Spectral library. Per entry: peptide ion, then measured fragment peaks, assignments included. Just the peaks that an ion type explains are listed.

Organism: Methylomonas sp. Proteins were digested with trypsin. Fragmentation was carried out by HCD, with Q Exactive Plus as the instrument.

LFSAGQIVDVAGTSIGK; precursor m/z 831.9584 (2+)
mz:101.071, relInt:19.07, assignment:Q immonium
mz:120.081, relInt:87.50, assignment:F immonium
mz:129.102, relInt:23.80, assignment:y1-H2O
mz:131.081, relInt:10.91, assignment:internal SA-CO
mz:147.113, relInt:15.54, assignment:y1
mz:159.077, relInt:26.17, assignment:internal SA
mz:186.087, relInt:26.05, assignment:internal GQ
mz:186.124, relInt:9.97, assignment:y2-H2O
mz:201.124, relInt:10.73, assignment:internal SI
mz:204.134, relInt:45.04, assignment:y2
mz:216.098, relInt:19.97, assignment:internal SAG
mz:233.165, relInt:100.00, assignment:a2
mz:235.107, relInt:12.92, assignment:internal FS
mz:257.124, relInt:19.68, assignment:internal AGQ
mz:261.160, relInt:59.42, assignment:b2
mz:299.172, relInt:11.66, assignment:internal GQI
mz:317.219, relInt:18.62, assignment:y3
mz:329.183, relInt:12.55, assignment:internal VAGT
mz:330.181, relInt:44.97, assignment:b3-H2O
mz:344.157, relInt:26.61, assignment:internal SAGQ
mz:348.192, relInt:32.84, assignment:b3
mz:401.218, relInt:15.47, assignment:b4-H2O
mz:404.251, relInt:35.01, assignment:y4
mz:505.301, relInt:13.29, assignment:y5
mz:562.321, relInt:53.52, assignment:y6
mz:604.308, relInt:13.87, assignment:b6
mz:633.358, relInt:59.67, assignment:y7
mz:732.425, relInt:37.67, assignment:y8
mz:847.452, relInt:60.21, assignment:y9
mz:946.521, relInt:81.93, assignment:y10
mz:1059.605, relInt:38.23, assignment:y11
mz:1244.688, relInt:25.02, assignment:y13
mz:1315.732, relInt:9.04, assignment:y14
mz:1402.754, relInt:16.28, assignment:y15
Posterior probability: 99%